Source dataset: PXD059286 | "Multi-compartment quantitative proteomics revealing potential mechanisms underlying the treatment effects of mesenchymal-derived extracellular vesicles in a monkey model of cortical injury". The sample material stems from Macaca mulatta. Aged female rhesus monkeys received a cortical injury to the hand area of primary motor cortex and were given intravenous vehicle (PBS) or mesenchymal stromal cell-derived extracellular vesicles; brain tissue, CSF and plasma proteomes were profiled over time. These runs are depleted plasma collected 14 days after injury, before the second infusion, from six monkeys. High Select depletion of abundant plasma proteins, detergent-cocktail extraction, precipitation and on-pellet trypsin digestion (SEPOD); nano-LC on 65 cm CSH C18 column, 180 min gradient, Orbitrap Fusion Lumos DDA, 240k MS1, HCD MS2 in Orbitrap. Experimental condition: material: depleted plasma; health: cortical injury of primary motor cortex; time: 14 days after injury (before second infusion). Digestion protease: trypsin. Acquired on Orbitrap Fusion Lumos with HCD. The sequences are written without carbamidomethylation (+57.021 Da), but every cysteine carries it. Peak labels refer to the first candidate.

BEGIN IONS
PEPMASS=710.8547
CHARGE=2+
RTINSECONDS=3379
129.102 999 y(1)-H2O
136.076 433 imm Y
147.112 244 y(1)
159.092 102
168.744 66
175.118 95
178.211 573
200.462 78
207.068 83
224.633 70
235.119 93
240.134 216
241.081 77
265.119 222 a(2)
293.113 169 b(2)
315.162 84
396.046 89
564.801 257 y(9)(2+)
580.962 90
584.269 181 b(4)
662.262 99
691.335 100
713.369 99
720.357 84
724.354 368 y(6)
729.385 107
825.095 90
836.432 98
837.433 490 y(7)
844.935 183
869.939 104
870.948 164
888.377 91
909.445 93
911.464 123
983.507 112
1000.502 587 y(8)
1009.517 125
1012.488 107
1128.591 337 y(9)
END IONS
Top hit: YEKYLGEEYVK 99%
Theoretical neutral mass: 1419.6922 Da
Mass error: +1.9 ppm
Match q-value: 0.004
Observed mass: 1419.695 Da